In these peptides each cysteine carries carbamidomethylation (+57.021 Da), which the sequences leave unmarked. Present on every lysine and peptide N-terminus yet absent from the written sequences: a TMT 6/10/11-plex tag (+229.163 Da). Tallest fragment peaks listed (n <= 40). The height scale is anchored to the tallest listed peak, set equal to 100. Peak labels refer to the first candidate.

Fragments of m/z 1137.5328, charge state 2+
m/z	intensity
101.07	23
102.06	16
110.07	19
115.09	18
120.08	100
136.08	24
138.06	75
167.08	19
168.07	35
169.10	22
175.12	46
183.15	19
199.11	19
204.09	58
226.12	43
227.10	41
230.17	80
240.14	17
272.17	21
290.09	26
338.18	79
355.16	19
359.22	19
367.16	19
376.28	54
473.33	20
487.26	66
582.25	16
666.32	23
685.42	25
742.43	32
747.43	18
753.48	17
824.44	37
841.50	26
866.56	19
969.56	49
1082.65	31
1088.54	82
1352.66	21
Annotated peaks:
- imm F, 120.08
- prec-H3PO4++, 1088.54
- intact tag, 230.17
- y2+, 338.18
- y1+, 175.12
- b6-H3PO4+, 824.44
- imm Y, 136.08
- imm Q, 101.07
- y11+, 1352.66
- b1+, 359.22
- imm E, 102.06
- y4+, 582.25
Top candidate: EEGPLS(+79.97)PFLGQLDEDYR
How sure: good
Monoisotopic mass: 2273.0456 Da
Share of listed intensity explained: 39%
Source protein: Zinc finger protein 318 (Znf318, Q99PP2)
Observed mass: 2273.051 Da
Order taken from the database: E2-S6, P7-D13, E14-D15

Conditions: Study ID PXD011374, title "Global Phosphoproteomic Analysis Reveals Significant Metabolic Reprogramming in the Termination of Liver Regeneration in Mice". This sample is of Mus musculus origin. Conditions of this sample: material: liver; extract: phosphopeptides (IMAC enrichment). Digestion of the proteins employed trypsin. Fragmentation was carried out by HCD, with Q Exactive Plus as the instrument.